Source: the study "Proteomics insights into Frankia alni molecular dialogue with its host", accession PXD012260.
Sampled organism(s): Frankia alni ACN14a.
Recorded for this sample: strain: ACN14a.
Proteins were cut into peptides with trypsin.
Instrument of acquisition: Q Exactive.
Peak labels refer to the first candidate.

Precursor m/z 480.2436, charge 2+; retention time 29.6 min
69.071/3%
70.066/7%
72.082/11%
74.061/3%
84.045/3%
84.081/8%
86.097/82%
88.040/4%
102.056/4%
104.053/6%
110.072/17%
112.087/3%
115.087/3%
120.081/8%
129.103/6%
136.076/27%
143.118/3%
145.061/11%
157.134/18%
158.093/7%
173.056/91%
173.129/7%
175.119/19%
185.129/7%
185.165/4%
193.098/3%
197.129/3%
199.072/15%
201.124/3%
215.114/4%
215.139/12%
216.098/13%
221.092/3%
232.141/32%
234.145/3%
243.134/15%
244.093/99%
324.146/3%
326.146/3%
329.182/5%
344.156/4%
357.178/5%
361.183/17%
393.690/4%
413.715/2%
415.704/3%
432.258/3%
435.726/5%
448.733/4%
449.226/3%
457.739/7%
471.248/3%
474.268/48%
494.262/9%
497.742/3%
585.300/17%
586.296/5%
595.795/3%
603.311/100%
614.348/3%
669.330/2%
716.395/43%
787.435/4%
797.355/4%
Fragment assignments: 175.119 is y1 +R | 232.141 is y2 +G | 361.183 is y3 +E | 474.268 is y4 +I | 603.311 is y5 +E | 716.395 is y6 +I | 787.435 is y7 +A | 173.056 is b2 +DG | 244.093 is b3 +A | 357.178 is b4 +I | 158.093 is y1-NH3 | 215.114 is y2-NH3 | 344.156 is y3-NH3 | 585.300 is y5-H2O | 88.040 is a1 | 145.061 is a2 | 216.098 is a3 | 329.182 is a4 | 157.134 is internal-AI-CO | 185.129 is internal-AI | 215.139 is internal-IE-CO | 243.134 is internal-IE | 84.045 is immonium E-H2O | 86.097 is immonium L/I | 102.056 is immonium E | 112.087 is immonium R-NH3
Leading candidate: DGAIEIEGR, 99%
Modified residues: none
Monoisotopic mass: 958.4720 Da
Explained intensity: 76%
Bonds covered: 7 of 8
Source protein: Translation initiation factor IF-1 (infA, Q0RRP8)
Residues the ladder does not order: D1-G2